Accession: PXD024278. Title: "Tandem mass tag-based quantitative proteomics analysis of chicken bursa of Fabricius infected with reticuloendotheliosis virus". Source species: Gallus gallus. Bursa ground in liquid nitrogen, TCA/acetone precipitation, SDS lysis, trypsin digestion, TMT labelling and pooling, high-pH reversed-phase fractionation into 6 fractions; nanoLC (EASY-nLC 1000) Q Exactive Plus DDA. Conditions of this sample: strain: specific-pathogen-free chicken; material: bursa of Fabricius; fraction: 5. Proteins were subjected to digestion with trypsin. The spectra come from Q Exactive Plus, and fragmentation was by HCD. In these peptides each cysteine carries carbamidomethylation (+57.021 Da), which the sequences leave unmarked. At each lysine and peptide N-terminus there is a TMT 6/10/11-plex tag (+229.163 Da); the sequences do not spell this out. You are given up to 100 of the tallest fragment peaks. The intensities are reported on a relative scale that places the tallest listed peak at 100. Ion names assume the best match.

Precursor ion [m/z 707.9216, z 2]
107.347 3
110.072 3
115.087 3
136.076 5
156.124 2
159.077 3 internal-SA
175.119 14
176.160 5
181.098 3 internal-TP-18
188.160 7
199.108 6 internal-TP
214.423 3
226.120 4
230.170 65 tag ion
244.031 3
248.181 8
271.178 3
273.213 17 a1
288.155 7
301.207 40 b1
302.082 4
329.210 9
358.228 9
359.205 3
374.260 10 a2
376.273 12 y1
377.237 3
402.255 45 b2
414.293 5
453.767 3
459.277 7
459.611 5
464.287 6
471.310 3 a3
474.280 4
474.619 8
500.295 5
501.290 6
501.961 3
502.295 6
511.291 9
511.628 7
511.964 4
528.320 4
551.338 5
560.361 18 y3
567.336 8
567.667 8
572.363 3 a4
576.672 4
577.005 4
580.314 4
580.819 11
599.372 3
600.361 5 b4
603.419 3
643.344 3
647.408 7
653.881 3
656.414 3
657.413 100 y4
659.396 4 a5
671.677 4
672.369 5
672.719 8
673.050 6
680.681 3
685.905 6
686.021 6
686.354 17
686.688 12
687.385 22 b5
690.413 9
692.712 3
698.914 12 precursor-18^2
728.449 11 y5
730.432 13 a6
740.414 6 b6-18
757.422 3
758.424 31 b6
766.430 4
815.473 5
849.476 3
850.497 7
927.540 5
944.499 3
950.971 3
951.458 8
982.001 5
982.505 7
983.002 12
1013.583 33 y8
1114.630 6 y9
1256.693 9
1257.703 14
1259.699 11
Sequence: ATPTSAPPSK (confidence 99%)
PTMs: only the fixed ones
Bond coverage: 7 of 9
Protein's organism: Gallus gallus
Order not fixed by the main ion series: P3-T4, P8-S9